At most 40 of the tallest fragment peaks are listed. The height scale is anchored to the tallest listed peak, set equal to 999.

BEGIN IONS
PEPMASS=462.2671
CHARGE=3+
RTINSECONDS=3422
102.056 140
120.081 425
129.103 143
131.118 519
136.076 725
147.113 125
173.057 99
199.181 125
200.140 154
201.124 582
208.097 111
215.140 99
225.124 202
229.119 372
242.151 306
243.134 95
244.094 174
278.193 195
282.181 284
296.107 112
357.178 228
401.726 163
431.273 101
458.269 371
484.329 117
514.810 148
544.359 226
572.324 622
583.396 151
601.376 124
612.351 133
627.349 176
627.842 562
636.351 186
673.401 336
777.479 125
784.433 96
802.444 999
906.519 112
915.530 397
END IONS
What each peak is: 802.444 y7 | 572.324 y10++ | 201.124 y2-NH3 | 627.842 y11-NH3++ | 915.530 y8 | 229.119 DL internal | 458.269 y8++ | 673.401 y6 | 242.151 b2 | 357.178 b3 | 544.359 y5 | 225.124 b2-NH3 | 636.351 y11++ | 627.349 y11-H2O++ | 244.094 QD internal | 401.726 y7++ | 200.140 y2-H2O | 514.810 y9++ | 129.103 y1-H2O | 102.056 E immonium | 147.113 y1 | 431.273 y4 | 215.140 IE-CO internal | 784.433 y7-H2O | 243.134 IE internal
Top candidate: LQDLIEEIRGAK
Match confidence: near certain
Next best: none close
Chemical formula: C60H105N17O20
Monoisotopic mass: 1383.7722 Da
Backbone bonds with an ion: 9 of 11
Source protein: AP-1 complex subunit gamma-like 2 (AP1G2, O75843)
Protein positions: 8-19

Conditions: The sample was prepared from Homo sapiens. Sample conditions: extract: whole proteome; method: triplex SILAC (light/medium/heavy), basic reversed-phase fractionation, Q Exactive; silac mix: light DMSO, medium lenalidomide 1 uM, heavy lenalidomide 10 uM; fraction: 13. The peptides come from proteins digested with trypsin. Note that fragmentation was by HCD.